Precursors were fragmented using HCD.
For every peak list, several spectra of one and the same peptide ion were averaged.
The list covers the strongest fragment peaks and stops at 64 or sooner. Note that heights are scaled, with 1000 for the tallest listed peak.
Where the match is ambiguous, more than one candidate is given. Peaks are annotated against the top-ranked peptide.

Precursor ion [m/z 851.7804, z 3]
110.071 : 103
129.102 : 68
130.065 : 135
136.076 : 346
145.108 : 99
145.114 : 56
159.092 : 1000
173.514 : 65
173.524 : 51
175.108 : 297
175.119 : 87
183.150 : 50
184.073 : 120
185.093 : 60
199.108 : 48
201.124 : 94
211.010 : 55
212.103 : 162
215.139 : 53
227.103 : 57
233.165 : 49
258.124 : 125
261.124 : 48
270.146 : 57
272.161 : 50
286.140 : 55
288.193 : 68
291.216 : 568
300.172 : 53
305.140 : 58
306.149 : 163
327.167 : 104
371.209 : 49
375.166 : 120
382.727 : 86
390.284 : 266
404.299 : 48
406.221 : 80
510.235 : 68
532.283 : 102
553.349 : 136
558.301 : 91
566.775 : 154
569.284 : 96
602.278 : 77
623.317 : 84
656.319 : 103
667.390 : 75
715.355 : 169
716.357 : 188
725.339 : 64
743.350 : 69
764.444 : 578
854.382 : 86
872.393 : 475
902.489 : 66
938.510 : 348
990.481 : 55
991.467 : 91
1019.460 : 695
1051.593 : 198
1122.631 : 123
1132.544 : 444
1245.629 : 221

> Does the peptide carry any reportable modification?
Yes, it carries an iTRAQ 4-plex tag on the N-terminus and an iTRAQ 4-plex tag on K19.

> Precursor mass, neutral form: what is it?
2552.319 Da, which is the difference m/z − 1.00728 multiplied by 3.

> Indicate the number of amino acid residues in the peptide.
A total of 19 residues.

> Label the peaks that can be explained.
- 291.216: y1 +K[+144.1021]
- 390.284: y2 +V
- 553.349: y3 +Y
- 667.390: y4 +N
- 764.444: y5 +P
- 382.727: y5^2+
- 938.510: y7 +SS
- 1051.593: y8 +L
- 1122.631: y9 +A
- 406.221: b2 +[+144.1021]-FN
- 569.284: b3 +Y
- 656.319: b4 +S
- 743.350: b5 +S
- 872.393: b6 +E
- 1019.460: b7 +F
- 1132.544: b8 +L
- 1245.629: b9 +L
- 725.339: b5-H2O
- 854.382: b6-H2O
- 715.355: a5
- 991.467: a7
- 185.093: int. SP
- 201.124: int. LS
- 212.103: int. PN
- 258.124: int. WA
- 272.161: int. ALS
- 300.172: int. LW
- 371.209: int. LWA
- 375.166: int. PNY
- 136.076: immonium Y
- 159.092: immonium W
- 145.108: tag ion

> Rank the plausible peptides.
[+144.1021]-FNYSSEFLLWALSSPNYVK[+144.1021], probability 99%

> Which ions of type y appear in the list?
y1, y2, y3, y4, y5, y7, y8 and y9.

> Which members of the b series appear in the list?
b2, b3, b4, b5, b6, b7, b8 and b9.

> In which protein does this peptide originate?
Glycylpeptide N-tetradecanoyltransferase (NMT, Q8ILW6), residues 105 to 123.

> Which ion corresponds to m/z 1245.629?
You are looking at b9 at m/z 1245.629, which corresponds to the first 9 residues (FNYSSEFLL), charge 1+.